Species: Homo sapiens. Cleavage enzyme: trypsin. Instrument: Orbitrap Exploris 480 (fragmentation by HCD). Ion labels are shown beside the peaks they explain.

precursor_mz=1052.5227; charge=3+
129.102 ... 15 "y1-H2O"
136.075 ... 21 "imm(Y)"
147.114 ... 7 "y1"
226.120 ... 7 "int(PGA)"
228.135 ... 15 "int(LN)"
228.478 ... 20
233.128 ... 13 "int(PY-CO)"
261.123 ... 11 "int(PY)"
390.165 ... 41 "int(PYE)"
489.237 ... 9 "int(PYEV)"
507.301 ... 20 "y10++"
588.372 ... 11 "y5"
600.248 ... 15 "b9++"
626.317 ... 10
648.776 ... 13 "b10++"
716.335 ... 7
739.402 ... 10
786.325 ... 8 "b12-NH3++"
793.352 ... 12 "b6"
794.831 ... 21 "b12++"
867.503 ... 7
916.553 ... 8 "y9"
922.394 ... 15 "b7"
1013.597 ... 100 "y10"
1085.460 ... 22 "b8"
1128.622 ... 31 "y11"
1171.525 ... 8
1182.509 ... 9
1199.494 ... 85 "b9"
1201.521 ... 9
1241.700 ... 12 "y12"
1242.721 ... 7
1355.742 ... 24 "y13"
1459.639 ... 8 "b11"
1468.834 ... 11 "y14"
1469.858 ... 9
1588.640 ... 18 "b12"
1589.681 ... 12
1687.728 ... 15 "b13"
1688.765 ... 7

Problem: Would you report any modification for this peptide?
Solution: No, nothing to report.

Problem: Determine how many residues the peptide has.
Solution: Number of residues: 27.

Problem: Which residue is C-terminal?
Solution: K, lysine.

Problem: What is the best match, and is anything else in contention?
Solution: {"TDREYQEYNPYEVLNLDPGATVAEIKK": "99%"}